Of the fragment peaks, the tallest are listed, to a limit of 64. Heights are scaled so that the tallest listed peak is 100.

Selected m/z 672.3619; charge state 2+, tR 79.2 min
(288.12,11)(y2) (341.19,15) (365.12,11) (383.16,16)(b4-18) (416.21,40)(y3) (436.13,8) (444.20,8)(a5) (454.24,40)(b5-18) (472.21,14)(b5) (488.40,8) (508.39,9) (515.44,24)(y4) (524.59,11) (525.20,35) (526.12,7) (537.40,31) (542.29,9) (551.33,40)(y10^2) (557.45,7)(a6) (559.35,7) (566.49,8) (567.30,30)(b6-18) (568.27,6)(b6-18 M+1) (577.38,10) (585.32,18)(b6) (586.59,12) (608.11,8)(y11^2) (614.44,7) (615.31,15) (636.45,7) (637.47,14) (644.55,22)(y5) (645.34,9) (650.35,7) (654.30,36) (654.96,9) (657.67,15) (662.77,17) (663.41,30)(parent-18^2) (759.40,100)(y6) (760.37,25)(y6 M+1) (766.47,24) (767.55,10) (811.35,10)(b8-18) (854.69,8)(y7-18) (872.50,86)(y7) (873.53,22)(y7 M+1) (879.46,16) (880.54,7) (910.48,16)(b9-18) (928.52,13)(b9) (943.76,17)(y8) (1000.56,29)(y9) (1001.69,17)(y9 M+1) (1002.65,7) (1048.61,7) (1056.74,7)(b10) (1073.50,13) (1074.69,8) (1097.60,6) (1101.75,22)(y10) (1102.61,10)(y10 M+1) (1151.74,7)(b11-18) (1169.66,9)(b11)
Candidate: ELTGALDEVQIR
Conf.: confident, 99%
PTMs: none
Precursor mass error: +0.0 ppm
Matched intensity: 63%
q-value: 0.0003
Observed mass: 1342.709 Da
Order not fixed by the main ion series: none

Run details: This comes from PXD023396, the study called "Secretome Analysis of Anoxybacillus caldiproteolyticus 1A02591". Taxonomy: Thermaerobacillus caldiproteolyticus. Secreted proteases of a thermophilic deep-sea hydrothermal vent bacterium were surveyed to understand its role in organic nitrogen degradation. The strain was grown in casein medium and the culture supernatant proteome was analysed in a single run. Sample conditions: strain: 1A02591; material: culture supernatant (secretome); medium: casein medium (0.3% casein, 0.2% yeast extract, artificial seawater, pH 7.5); time: 12 h growth at 55°C; extract: TCA/acetone precipitated proteins, trypsin digest; genome: JAEILW000000000. Cleavage enzyme: trypsin. Note that the data were acquired on LTQ Orbitrap Elite with CID fragmentation. Low-resolution MS/MS; allow 0.5 m/z on fragment masses.